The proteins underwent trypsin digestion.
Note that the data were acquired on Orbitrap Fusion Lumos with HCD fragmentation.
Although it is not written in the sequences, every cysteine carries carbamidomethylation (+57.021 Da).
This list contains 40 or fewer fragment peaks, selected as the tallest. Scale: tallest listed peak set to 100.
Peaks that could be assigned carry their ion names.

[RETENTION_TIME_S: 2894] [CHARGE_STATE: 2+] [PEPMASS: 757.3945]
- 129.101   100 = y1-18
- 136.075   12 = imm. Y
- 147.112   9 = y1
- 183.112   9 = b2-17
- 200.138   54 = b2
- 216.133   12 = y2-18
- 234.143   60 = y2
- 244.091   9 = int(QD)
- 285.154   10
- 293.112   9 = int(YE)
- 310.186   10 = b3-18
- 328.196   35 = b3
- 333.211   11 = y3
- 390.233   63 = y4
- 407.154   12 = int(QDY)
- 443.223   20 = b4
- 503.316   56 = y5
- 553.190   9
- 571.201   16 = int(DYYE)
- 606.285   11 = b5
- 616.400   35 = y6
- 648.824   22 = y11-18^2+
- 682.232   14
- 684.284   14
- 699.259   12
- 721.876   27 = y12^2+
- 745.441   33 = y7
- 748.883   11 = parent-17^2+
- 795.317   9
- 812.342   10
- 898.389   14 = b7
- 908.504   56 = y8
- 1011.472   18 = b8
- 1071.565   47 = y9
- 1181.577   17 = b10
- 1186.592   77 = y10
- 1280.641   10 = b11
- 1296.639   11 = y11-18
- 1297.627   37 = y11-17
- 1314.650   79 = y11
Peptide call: AKQDYYEILGVSK
Confidence: very strong, 99%
Not ruled out: none close
Modified residues: none
Calculated mass: 1512.7824 Da
Intensity explained: 93%
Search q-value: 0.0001